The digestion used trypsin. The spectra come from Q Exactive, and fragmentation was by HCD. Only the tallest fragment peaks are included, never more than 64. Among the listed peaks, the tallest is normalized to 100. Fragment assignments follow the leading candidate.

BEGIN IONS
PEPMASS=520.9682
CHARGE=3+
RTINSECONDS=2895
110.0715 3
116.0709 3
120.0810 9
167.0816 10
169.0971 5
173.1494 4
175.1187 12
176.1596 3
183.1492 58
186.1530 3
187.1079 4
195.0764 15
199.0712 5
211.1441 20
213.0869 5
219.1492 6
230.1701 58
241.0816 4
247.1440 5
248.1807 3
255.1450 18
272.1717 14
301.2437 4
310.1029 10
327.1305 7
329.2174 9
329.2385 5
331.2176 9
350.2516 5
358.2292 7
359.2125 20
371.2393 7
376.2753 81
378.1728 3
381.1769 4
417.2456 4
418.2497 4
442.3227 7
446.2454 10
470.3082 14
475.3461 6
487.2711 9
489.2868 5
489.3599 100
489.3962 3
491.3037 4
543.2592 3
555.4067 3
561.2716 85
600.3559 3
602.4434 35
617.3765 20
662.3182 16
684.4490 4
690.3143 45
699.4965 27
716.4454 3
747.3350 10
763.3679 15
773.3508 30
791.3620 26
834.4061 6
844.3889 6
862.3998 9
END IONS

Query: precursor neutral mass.
The neutral mass is 1559.883 Da, from (m/z − 1.00728) × 3.

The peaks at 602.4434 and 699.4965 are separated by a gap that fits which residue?
With a residue mass of 97.0528, proline (P) matches the gap of 97.0531.

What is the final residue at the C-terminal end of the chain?
That is lysine (K).

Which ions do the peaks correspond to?
* 376.2753 = y1 +K(+229.16)
* 489.3599 = y2 +L
* 602.4434 = y3 +L
* 699.4965 = y4 +P
* 350.2516 = y4²⁺
* 359.2125 = b1 +(+229.16)-E
* 446.2454 = b2 +S
* 561.2716 = b3 +D
* 690.3143 = b4 +E
* 791.3620 = b5 +T
* 862.3998 = b6 +A
* 543.2592 = b3-H2O
* 773.3508 = b5-H2O
* 844.3889 = b6-H2O
* 331.2176 = a1
* 418.2497 = a2
* 662.3182 = a4
* 763.3679 = a5
* 834.4061 = a6
* 169.0971 = internal AP
* 183.1492 = internal PL-CO
* 211.1441 = internal PL
* 230.1701 = whole tag

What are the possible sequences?
(+229.16)-ESDETAPLLK(+229.16)
Assignment confidence: 99%
Other contenders: none